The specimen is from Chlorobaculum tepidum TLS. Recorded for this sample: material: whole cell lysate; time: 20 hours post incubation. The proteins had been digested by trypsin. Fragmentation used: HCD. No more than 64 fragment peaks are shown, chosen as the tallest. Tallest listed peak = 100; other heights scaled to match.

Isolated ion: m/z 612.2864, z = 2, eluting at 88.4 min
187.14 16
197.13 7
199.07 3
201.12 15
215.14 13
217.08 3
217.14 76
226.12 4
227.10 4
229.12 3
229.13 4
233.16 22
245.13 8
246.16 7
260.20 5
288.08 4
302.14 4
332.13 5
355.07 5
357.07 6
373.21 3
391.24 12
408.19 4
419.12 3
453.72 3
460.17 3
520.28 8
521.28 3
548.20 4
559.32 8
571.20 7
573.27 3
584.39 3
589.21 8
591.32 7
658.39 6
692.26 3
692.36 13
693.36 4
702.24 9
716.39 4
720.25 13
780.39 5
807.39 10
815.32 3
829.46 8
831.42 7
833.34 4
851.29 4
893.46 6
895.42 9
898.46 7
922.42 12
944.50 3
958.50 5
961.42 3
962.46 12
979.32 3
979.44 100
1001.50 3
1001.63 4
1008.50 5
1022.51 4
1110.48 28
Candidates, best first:
  LMGDDTAEMIK [99%]
PTMs: none
Monoisotopic mass: 1222.5574 Da
Mass error: +0.7 ppm
From protein: Transcriptional regulator, putative (CT0903, Q8KDZ1)
Location: 160-170
Order taken from the database: I10-K11
Ions assigned:
199.07	internal DT-H2O
217.08	internal DT
217.14	a(2)+
245.13	b(2)+
260.20	y(2)+
288.08	internal GDD
302.14	internal TAE
332.13	internal AEM
391.24	y(3)+
419.12	internal MGDD
520.28	y(4)+
591.32	y(5)+
692.36	y(6)+
807.39	y(7)+
815.32	b(8)-H2O+
833.34	b(8)+
922.42	y(8)+
961.42	y(9)-H2O+
979.44	y(9)+
1110.48	y(10)+
Looks chimeric with: ITIDSATLM[Oxidation]NK, 2+, precursor 611.82. Ions: b(2)+ 215.14, y(3)+ 408.19, y(4)+ 521.28, y(6)+ 693.36, y(7)+ 780.39, y(8)+ 895.42, y(9)+ 1008.50